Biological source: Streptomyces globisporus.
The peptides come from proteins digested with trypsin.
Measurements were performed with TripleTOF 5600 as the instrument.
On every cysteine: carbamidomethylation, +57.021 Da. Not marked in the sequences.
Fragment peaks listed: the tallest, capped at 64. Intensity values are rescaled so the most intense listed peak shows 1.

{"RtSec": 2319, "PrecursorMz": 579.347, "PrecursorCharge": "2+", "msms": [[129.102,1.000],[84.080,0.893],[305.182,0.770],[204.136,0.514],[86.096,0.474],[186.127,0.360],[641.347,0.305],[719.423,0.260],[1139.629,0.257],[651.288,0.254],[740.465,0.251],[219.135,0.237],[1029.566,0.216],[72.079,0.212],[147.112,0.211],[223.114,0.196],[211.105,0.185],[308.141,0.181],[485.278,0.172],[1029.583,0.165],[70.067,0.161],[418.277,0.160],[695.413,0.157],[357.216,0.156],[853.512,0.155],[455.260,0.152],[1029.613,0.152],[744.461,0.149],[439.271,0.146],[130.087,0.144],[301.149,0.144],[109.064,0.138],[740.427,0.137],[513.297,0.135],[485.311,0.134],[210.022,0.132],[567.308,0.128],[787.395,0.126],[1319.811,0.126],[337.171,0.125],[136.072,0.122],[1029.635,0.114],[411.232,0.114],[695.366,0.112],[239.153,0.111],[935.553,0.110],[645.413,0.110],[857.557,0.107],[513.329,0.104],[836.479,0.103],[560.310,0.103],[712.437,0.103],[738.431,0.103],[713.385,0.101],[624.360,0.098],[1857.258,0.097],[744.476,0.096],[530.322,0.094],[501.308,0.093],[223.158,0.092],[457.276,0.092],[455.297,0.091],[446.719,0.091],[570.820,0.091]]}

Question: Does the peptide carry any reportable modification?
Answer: No, there is none to report.

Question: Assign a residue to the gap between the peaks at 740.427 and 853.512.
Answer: The peaks are 113.085 apart, matching leucine or isoleucine (L/I) with residue mass 113.084.

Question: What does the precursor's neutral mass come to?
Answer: Using (m/z − 1.00728) × 2, the mass is 1156.679 Da.

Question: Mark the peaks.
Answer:
y1 +K 147.11
y2 +G 204.14
y3 +T 305.18
y7 744.46
y8 +L 857.56
y10 +GD 1029.58
b2 +KG 186.13
b3 +D 301.15
b5 +LV 513.30
b7 +QV 740.43
b8 +I 853.51
y1-H2O 129.10
y1-NH3 130.09
b8-NH3 836.48
a7 712.44
imm. V 72.08
imm. K-NH3 84.08
imm. L/I 86.10

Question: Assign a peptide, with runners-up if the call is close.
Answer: KGDLVQVITGK (almost certain, 99%)